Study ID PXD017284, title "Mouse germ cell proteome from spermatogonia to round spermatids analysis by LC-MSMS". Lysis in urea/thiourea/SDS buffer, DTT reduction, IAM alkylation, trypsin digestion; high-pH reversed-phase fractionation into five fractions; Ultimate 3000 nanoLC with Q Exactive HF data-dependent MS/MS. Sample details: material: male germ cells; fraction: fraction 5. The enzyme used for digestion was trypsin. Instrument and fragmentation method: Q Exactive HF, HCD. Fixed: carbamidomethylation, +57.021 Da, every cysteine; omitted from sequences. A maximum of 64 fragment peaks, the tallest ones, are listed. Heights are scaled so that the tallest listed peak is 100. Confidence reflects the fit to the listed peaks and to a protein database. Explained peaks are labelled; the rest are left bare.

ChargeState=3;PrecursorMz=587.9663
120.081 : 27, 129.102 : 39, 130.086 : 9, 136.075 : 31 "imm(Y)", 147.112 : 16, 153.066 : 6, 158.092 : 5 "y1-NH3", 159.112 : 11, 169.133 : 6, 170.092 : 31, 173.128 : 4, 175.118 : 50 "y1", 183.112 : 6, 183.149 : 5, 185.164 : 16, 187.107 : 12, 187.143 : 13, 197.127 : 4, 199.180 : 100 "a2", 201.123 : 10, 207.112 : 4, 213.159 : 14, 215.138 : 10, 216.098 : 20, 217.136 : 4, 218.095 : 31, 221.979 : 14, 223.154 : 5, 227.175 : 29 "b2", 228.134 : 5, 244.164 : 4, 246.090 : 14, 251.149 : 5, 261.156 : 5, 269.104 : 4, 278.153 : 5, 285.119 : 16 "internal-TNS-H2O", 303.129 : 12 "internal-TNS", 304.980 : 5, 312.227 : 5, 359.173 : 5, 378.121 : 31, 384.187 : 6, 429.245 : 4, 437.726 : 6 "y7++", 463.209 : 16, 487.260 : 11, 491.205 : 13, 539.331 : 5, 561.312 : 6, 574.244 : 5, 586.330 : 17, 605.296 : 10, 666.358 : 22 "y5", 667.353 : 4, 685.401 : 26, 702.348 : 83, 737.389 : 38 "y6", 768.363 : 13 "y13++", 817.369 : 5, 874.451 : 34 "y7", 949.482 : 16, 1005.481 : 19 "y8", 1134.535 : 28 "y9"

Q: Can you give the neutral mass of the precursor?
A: Neutral mass: 1760.877 Da; formula: (m/z − 1.00728) × 3.

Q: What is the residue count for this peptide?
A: Its length is 15 residues.

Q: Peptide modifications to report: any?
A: No, none to report.

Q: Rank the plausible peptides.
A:
1) LITNSVEMHAYTVQR (confidence 99%)

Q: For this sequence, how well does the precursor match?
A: Using the theoretical m/z of 587.9699, one obtains an error of -6.2 ppm.

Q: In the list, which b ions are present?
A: b2.

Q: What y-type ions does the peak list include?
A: y1, y5, y6, y7, y8, y9 and y13.